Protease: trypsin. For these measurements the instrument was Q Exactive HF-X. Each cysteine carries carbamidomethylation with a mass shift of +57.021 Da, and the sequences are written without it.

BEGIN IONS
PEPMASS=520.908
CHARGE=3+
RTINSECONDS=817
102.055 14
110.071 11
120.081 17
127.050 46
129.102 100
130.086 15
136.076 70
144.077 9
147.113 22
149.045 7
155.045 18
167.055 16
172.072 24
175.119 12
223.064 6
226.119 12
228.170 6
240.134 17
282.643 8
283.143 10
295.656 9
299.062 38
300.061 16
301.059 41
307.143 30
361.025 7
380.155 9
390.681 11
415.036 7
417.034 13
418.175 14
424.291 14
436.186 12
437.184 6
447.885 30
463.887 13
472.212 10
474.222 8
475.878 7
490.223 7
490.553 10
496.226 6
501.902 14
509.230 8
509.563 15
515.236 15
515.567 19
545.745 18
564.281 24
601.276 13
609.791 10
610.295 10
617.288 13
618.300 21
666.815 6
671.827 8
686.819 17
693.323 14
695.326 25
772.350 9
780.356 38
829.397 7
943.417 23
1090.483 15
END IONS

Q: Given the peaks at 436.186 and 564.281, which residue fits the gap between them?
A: Between the peaks lies a gap of 128.095, matching lysine (K), for which the residue mass is 128.095.

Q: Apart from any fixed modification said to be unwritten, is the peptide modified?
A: None.

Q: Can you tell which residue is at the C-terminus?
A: Lysine, K.

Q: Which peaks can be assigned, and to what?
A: [(102.055, "Imm-E"), (120.081, "Imm-F"), (129.102, "y1-H2O"), (130.086, "y1-NH3"), (136.076, "Imm-Y"), (144.077, "a2"), (147.113, "y1"), (155.045, "b2-NH3"), (172.072, "b2"), (282.643, "y4++"), (307.143, "y2"), (390.681, "y6++"), (418.175, "y3-H2O"), (436.186, "y3"), (463.887, "y11+++"), (472.212, "y7++"), (474.222, "internal SEKE"), (501.902, "y12+++"), (515.236, "precursor-NH3+++"), (515.567, "precursor-NH3+++ M+1"), (545.745, "y8++"), (564.281, "y4"), (601.276, "b6-NH3"), (609.791, "y9++"), (610.295, "y9++ M+1"), (618.300, "b6"), (666.815, "y10++"), (686.819, "y11-NH3++"), (693.323, "y5"), (695.326, "y11++"), (780.356, "y6"), (943.417, "y7"), (1090.483, "y8")]

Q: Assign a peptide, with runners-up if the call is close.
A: GNGNKFYSEKECK (99%)